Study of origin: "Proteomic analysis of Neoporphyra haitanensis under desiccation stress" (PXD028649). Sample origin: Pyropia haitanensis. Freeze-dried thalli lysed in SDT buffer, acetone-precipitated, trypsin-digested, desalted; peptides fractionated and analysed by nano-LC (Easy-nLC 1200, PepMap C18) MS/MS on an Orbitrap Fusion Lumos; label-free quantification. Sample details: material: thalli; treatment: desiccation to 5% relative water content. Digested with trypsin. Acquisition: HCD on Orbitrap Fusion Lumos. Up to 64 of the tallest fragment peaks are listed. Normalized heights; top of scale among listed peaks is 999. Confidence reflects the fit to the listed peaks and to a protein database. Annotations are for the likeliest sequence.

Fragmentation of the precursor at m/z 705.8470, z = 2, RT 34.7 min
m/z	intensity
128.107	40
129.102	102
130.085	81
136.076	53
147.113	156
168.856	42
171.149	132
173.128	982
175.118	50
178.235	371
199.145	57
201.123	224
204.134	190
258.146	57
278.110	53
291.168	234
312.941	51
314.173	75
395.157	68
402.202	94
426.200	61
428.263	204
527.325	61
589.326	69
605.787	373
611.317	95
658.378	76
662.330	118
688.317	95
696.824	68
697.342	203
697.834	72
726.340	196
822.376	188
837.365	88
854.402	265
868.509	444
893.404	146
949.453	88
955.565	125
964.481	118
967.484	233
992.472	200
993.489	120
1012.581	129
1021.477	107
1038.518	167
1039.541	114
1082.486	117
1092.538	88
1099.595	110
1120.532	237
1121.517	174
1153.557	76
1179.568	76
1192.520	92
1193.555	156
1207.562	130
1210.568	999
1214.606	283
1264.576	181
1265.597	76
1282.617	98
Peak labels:
147.113  y1
204.134  y2
291.168  y3
589.326  y6
726.340  y7
854.402  y8
967.484  y9
1038.518  y10
1153.557  y11
1210.568  y12
605.787  y12++
662.330  y13++
201.123  b2
258.146  b3
822.376  b8
893.404  b9
992.472  b10
1120.532  b11
1207.562  b12
1264.576  b13
129.102  y1-H2O
130.085  y1-NH3
402.202  y4-NH3
837.365  y8-NH3
949.453  y9-H2O
1021.477  y10-NH3
1193.555  y12-NH3
426.200  b5-H2O
173.128  a2
1092.538  a11
1179.568  a12
697.342  precursor-NH3++
Assignment: SIGDALQDAVQSGK + a sodium ion in place of a proton (+21.982 Da) (site open)
Estimated probability: 90%
From protein: Uncharacterized protein (I4F81_007853, A0ACC3C546)
Location: 126-139
Measured neutral mass: 1409.679 Da